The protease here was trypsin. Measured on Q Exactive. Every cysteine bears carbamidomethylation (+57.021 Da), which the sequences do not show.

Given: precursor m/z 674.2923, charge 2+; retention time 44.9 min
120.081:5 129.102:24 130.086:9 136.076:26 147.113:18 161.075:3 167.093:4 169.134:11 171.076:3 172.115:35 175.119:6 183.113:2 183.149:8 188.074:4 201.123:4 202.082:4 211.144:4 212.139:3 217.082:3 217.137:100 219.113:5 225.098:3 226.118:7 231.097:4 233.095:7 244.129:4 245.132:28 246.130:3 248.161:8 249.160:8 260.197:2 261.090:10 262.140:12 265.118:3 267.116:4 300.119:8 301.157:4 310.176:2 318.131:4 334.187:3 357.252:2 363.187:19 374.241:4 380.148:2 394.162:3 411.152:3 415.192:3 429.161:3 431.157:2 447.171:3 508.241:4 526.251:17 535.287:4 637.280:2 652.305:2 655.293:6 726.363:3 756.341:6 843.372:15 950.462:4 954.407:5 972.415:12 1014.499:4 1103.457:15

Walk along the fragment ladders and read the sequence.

A precursor at m/z 674.2923 with charge 2+ means a neutral mass of 1346.570 Da.

Start at 19.018 (water plus a proton) and follow the y series from the C-terminus:
y1 147.113: +128.095 = K
y2 262.140: +115.027 = D
y3 363.187: +101.047 = T
y4 526.251: +163.064 = Y
y5 655.293: +129.042 = E
y6 756.341: +101.048 = T
y7 843.372: +87.031 = S
y8 972.415: +129.043 = E
y9 1103.457: +131.042 = M
Difference between MH+ and the last y ion: 244.12 = possibly F + P, or L/I + M (order not shown)

The steps fix (244.12 Da)MESTEYTDK, where a mass stands for residues that they leave open.

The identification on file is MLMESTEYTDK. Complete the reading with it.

244.12 Da is ML, whose residues add up to 244.125.
Calculated mass 1346.573 Da; observed 1346.570 Da.

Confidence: 99%
Peak annotations:
129.102 → y1-H2O
130.086 → y1-NH3
136.076 → Y immonium
147.113 → y1
217.082 → int(ES)
217.137 → a2
231.097 → int(TE)
233.095 → int(ME-CO)
244.129 → y2-H2O
245.132 → b2
261.090 → int(ME)
262.140 → y2
265.118 → int(YT)
300.119 → int(EST-H2O)
318.131 → int(EST)
363.187 → y3
380.148 → int(YTD)
394.162 → int(TEY)
447.171 → int(ESTE)
508.241 → y4-H2O
526.251 → y4
637.280 → y5-H2O
655.293 → y5
756.341 → y6
843.372 → y7
954.407 → y8-H2O
972.415 → y8
1103.457 → y9